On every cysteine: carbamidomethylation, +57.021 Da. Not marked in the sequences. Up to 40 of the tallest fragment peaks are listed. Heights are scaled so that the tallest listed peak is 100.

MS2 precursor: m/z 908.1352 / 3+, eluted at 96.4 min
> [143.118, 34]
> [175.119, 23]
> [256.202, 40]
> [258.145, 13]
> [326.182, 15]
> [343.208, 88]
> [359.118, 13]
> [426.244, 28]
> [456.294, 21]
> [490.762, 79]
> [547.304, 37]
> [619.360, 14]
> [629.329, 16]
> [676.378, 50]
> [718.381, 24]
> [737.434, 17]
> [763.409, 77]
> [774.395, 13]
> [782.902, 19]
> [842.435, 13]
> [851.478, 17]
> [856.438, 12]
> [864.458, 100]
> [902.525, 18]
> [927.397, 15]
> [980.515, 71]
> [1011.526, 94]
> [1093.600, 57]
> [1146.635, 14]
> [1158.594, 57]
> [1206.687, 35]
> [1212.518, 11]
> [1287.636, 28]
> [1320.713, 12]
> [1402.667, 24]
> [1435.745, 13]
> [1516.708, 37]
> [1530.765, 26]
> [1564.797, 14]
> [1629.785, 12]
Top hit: PTARPTINELLNDEFFTSGYIPAR - confident
Mods: none; Calculated monoisotopic mass: 2721.3762 Da; Matched intensity: 84%; Backbone bonds with an ion: 17 of 23; From protein: Serine/threonine-protein kinase PLK1 (PLK1, P53350); Order not shown by the fragments: P1-R4, P5-I7, P22-A23
Peaks accounted for: 175.119 = y1; 343.208 = y3; 456.294 = y4; 619.360 = y5; 676.378 = y6; 763.409 = y7; 864.458 = y8; 1011.526 = y9; 1158.594 = y10; 1287.636 = y11; 1402.667 = y12; 1516.708 = y13; 1629.785 = y14; 426.244 = b4; 737.434 = b7; 851.478 = b8; 980.515 = b9; 490.762 = b9^2; 1093.600 = b10; 547.304 = b10^2; 1206.687 = b11; 1435.745 = b13; 718.381 = b13^2; 1564.797 = b14; 782.902 = b14^2; 856.438 = b15^2; 326.182 = y3-NH3; 774.395 = b14-NH3^2; 359.118 = int(NDE)

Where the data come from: This sample is of Homo sapiens origin. Urea lysis, TCEP/iodoacetamide, Lys-C then trypsin digestion, C18 desalting, hSAX fractionation pooled into 4 fractions; nanoLC C18 50 cm, 220 min gradient, Q Exactive Top10 HCD, label-free quantification. The sample: strain: NB4; material: cells; medium: RPMI-1640; method: label-free nanoLC-MS/MS, Q Exactive, Top10 HCD. The experiment used HCD for fragmentation.